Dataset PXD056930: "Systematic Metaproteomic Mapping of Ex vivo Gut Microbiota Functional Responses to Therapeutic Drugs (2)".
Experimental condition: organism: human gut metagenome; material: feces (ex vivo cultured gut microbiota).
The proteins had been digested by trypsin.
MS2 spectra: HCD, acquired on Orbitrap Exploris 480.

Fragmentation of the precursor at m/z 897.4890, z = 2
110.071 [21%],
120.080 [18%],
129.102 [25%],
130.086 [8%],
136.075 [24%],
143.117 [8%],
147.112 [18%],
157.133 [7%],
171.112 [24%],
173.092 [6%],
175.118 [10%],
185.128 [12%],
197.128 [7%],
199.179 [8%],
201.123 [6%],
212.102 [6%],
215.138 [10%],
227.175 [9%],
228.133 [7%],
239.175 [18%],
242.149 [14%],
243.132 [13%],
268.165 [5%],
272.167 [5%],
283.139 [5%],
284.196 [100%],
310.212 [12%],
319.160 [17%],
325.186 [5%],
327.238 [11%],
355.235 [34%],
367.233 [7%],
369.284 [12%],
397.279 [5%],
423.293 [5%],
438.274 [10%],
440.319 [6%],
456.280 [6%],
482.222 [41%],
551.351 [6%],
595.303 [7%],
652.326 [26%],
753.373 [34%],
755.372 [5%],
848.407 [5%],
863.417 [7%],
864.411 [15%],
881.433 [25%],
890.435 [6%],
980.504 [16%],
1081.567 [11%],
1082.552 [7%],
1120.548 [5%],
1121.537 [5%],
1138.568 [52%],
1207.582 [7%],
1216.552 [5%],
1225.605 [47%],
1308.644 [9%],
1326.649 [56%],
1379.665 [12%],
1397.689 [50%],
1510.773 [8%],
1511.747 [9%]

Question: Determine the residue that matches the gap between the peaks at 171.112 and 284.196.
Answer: The match is leucine or isoleucine (L/I): gap 113.084, residue mass 113.084.

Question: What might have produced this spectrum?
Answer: IGLLATSGTVQTGIYGDK [secure, 99%]

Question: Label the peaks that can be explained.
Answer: 284.196 b3, 1326.649 y13, 1138.568 y11, 1397.689 y14, 1225.605 y12, 482.222 y4, 355.235 internal GLLA, 753.373 y7, 652.326 y6, 129.102 y1-H2O, 881.433 y8, 136.075 imm(Y), 171.112 b2, 147.112 y1, 319.160 y3, 980.504 y9, 864.411 y8-NH3, 369.284 a4, 1379.665 y14-H2O, 185.128 internal LA, 227.175 internal LL, 1308.644 y13-H2O, 143.117 a2, 199.179 internal LL-CO, 130.086 y1-NH3, 1510.773 y15, 157.133 internal LA-CO, 1207.582 y12-H2O, 595.303 y5, 863.417 y8-H2O, 228.133 internal VQ, 201.123 internal TV, 551.351 b6-H2O, 173.092 internal AT, 1121.537 y11-NH3, 397.279 b4

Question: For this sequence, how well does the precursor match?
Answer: Compared with the calculated m/z (897.4858), the error amounts to +3.5 ppm.